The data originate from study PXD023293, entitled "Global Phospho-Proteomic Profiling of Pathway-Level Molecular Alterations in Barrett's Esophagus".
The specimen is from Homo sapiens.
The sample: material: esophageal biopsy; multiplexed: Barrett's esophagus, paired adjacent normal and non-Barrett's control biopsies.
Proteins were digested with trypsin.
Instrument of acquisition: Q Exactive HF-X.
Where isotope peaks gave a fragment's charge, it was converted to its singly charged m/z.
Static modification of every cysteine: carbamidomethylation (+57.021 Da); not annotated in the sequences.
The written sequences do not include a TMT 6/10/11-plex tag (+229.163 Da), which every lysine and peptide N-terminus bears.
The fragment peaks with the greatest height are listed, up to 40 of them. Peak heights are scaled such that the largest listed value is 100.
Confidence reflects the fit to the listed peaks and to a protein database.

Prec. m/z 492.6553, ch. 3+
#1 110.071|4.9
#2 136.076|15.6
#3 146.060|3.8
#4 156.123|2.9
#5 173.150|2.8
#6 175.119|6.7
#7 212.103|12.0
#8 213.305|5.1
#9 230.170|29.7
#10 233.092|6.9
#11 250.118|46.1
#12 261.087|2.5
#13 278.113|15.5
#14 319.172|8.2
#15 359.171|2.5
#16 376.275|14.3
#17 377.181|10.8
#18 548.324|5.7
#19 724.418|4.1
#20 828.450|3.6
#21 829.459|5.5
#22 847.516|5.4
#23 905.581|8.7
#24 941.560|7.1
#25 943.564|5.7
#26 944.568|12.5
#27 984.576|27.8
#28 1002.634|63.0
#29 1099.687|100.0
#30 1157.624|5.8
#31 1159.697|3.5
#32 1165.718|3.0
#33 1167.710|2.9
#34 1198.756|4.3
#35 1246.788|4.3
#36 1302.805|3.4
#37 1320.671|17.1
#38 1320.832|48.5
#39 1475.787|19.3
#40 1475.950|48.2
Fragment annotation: 376.28 y1 +K, 1475.95 precursor, 230.17 cleaved tag
Possible sequences: {"SALKQNK": "60%"}